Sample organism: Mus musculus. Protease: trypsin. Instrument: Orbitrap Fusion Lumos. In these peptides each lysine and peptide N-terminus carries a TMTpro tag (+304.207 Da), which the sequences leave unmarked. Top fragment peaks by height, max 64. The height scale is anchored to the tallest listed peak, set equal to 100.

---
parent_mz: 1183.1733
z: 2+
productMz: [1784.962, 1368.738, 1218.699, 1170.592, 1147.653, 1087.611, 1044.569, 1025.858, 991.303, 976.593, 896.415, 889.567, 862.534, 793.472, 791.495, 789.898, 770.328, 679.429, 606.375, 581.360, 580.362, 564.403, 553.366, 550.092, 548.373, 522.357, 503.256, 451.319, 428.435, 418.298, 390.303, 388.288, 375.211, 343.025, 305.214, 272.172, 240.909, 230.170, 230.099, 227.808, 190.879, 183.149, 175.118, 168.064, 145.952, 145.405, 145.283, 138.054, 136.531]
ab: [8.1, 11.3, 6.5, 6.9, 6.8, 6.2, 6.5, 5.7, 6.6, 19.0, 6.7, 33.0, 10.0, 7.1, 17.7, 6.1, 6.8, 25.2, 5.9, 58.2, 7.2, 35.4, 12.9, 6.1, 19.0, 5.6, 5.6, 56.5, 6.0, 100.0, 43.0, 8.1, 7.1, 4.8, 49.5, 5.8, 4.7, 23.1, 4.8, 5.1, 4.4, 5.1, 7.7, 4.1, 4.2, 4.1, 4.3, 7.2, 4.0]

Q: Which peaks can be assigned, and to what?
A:
- y(1), 451.319
- y(2), 564.403
- y(3), 679.429
- y(5), 889.567
- y(8), 1218.699
- b(1), 418.298
- b(2), 581.360
- b(4), 791.495
- b(5), 862.534
- a(1), 390.303
- a(2), 553.366
- intact tag, 305.214

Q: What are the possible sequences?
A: LYPIANGNNQSPIDIK [99%]